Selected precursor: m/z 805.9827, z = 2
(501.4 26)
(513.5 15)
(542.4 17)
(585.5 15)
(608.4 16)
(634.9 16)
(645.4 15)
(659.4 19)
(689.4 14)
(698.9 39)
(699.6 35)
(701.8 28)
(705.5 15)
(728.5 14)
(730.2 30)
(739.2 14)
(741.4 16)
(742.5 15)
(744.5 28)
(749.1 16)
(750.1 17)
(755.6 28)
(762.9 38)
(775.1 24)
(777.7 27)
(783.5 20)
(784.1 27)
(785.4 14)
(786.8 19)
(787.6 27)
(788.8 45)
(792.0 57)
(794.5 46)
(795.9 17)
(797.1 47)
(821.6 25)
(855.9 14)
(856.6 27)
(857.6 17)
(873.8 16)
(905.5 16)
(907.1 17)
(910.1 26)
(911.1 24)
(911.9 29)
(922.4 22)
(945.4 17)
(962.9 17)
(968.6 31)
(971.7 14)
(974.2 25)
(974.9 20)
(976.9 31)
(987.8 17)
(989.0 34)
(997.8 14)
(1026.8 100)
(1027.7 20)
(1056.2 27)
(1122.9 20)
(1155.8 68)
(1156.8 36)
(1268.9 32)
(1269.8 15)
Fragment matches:
ion	m/z
y4+	501.4
y6+ +NL	728.5
y7+ +Q	856.6
y9+ +GL	1026.8
y10+ +E	1155.8
y11+ +I	1268.9
y12++ +K	698.9
b5+	585.5
b7+ +GL	755.6
b9+ +QN	997.8
precursor-H2O++	797.1
y7+ isotope	857.6
y9+ isotope	1027.7
y10+ isotope	1156.8
y11+ isotope	1269.8
Best match: LTKIEGLQNLVNLR 99%
Modified residues: none | Calculated monoisotopic mass: 1609.9515 Da | Precursor error: -0.4 ppm | Bonds covered: 8 of 13 | Order not shown by the fragments: L1-T2, G6-L7, V11-R14

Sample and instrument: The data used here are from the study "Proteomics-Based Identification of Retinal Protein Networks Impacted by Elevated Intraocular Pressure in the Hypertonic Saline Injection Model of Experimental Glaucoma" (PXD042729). Biological source: Rattus norvegicus. Recorded for this sample: strain: Brown Norway; material: retina; health: ocular hypertension; treatment: hypertonic saline episcleral vein injection; time: 3 weeks after ocular hypertension. The protein sample was treated with trypsin for digestion. Mass spectrometer used: LTQ Orbitrap Velos. Expect fragment mass errors of up to 0.5 m/z.